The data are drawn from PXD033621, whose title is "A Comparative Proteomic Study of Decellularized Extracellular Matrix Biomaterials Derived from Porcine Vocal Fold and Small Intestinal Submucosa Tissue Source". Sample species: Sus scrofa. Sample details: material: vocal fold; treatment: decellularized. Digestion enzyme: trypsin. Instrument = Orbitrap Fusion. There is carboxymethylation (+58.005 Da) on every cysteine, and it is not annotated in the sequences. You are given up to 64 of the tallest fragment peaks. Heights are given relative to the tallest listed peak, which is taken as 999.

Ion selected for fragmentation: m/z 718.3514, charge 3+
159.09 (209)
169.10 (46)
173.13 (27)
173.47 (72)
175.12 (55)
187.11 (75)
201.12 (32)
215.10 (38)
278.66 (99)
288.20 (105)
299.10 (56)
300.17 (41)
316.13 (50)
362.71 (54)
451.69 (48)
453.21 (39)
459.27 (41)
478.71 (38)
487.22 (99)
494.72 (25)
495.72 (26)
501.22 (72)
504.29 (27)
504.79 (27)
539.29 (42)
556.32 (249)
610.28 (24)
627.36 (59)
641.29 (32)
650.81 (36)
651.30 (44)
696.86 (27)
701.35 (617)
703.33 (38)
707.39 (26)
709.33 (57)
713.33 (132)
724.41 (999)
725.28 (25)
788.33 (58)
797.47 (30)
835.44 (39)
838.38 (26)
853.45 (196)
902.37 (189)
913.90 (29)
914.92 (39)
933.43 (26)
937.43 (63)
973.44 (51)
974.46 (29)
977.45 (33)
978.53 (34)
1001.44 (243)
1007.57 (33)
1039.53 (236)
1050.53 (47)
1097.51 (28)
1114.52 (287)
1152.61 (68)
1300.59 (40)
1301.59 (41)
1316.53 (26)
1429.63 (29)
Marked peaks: [(175.12, "y1"), (459.27, "y4"), (556.32, "y5"), (278.66, "y5^2"), (627.36, "y6"), (724.41, "y7"), (362.71, "y7^2"), (853.45, "y8"), (1039.53, "y9"), (1152.61, "y10"), (215.10, "b2"), (453.21, "b4"), (641.29, "b6"), (788.33, "b7"), (902.37, "b8"), (451.69, "b8^2"), (1001.44, "b9"), (501.22, "b9^2"), (1114.52, "b10"), (1300.59, "b11"), (650.81, "b11^2"), (1429.63, "b12"), (539.29, "y5-NH3"), (707.39, "y7-NH3"), (835.44, "y8-H2O"), (937.43, "b9-CH4SO"), (1050.53, "b10-CH4SO"), (187.11, "a2"), (973.44, "a9"), (169.10, "int(PA)"), (173.13, "int(VT-CO)"), (201.12, "int(VT)"), (300.17, "int(LW)"), (316.13, "int(WE)"), (159.09, "W immonium"), (651.30, "b11^2 M+1"), (1301.59, "b11 M+1")]
Candidate sequences: {"DVTHSTM(ox)NVLWEPAPGQVR": "99%"}
Modified residues: oxidation on M7
Chemical formula: C93H145N27O30S
Intensity explained: 70%
Cleavages seen: 13 of 18
Neutral mass: 2152.032 Da